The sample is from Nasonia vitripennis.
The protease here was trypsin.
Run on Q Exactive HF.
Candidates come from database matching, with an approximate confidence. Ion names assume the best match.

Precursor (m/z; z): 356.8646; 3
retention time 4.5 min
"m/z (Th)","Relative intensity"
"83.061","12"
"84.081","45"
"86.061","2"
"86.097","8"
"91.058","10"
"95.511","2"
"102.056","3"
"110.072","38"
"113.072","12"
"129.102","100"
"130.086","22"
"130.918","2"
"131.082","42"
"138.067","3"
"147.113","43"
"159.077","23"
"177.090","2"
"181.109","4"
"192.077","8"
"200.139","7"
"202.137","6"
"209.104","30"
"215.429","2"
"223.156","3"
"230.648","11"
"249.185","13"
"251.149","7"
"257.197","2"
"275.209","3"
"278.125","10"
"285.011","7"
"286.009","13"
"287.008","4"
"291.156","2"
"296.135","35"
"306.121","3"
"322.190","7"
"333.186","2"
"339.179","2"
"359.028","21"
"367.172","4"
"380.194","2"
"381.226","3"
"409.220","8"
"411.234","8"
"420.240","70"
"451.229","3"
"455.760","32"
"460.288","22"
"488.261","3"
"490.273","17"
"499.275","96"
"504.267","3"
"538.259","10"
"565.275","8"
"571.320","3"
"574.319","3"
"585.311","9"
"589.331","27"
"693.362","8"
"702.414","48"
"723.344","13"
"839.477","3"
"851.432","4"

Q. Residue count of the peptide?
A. Its length is 11 residues.

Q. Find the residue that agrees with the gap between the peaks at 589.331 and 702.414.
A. Observed 113.083, residue mass 113.084, matched to leucine or isoleucine (L/I).

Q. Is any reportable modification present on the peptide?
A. No, there is none to report.

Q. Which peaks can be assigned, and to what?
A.
y1 +K: 147.113
y2 +K: 275.209
y4^2+ +GA: 202.137
y5 +G: 460.288
y5^2+: 230.648
y6 +E: 589.331
y7 +L: 702.414
y8 +H: 839.477
y8^2+: 420.240
y9^2+ +A: 455.760
y10^2+ +S: 499.275
y10^3+: 333.186
b2 +AS: 159.077
b4 +AH: 367.172
b8: 723.344
y1-H2O: 129.102
y1-NH3: 130.086
y2-H2O: 257.197
y6-H2O: 571.320
y8-H2O^2+: 411.234
y10-H2O^2+: 490.273
a2: 131.082
a4: 339.179
internal AH-CO: 181.109
internal AK: 200.139
internal AH: 209.104
internal HL-CO: 223.156
internal HL: 251.149
internal SAH-H2O: 278.125
internal SAH: 296.135
internal AHL: 322.190
internal HLE: 380.194
internal SAHL: 409.220
internal AHLE: 451.229
imm K-NH3: 84.081
imm L/I: 86.097
imm E: 102.056
imm H: 110.072

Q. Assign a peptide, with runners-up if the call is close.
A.
#1 ASAHLEGGAKK, 99%